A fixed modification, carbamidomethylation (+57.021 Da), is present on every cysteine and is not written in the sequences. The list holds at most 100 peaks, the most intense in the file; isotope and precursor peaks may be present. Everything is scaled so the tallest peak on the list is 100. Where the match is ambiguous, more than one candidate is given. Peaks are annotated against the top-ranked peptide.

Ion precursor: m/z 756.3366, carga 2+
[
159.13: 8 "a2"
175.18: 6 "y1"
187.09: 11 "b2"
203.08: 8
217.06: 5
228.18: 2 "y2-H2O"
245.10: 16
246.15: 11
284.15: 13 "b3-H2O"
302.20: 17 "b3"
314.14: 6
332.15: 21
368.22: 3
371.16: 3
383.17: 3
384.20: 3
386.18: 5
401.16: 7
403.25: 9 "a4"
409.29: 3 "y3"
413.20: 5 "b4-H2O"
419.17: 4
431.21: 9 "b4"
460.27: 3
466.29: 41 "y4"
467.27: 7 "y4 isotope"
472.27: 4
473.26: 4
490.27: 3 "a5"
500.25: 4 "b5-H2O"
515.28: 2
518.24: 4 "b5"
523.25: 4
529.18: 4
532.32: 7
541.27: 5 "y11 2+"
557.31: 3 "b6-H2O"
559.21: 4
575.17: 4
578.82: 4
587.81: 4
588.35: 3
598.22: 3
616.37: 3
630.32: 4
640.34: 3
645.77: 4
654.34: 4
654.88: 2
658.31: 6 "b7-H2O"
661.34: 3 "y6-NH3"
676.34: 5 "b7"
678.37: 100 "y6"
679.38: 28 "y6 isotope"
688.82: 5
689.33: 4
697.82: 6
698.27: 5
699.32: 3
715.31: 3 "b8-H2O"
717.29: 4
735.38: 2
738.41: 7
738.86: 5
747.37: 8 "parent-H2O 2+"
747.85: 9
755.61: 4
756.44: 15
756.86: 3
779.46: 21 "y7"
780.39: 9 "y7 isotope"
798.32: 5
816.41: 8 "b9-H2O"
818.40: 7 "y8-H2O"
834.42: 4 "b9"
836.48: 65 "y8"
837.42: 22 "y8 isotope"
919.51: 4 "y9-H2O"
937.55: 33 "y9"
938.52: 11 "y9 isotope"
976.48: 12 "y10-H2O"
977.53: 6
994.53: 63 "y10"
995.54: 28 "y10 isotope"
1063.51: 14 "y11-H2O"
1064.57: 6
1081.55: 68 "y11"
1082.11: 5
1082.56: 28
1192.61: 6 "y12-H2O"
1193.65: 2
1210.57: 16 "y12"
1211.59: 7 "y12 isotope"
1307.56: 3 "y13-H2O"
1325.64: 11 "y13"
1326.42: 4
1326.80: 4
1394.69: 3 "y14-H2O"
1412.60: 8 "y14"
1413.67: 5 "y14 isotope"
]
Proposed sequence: VSDESGTGTPDGYAR
Confidence: 0.99
Error: +3.3 ppm
Matched intensity: 71%
Source protein: Sulfite reductase (Ferredoxin) (Nmar_0679, A9A486)
Position in protein: 314-328
Species: Nitrosopumilus maritimus
Observed mass: 1510.659 Da
Stretches of unproven order: P10-D11, Y13-A14

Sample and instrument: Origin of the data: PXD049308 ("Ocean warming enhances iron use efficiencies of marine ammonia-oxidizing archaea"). The sample material stems from Nitrosopumilus maritimus SCM1. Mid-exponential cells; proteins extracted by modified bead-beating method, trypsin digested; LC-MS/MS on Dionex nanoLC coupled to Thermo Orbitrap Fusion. Sample details: strain: SCM1; material: whole cells; medium: trace metal clean medium with 1 mM ammonia. Cleavage enzyme: trypsin. The instrument in this experiment was Orbitrap Fusion. The fragment scans are low resolution (about ±0.5 m/z).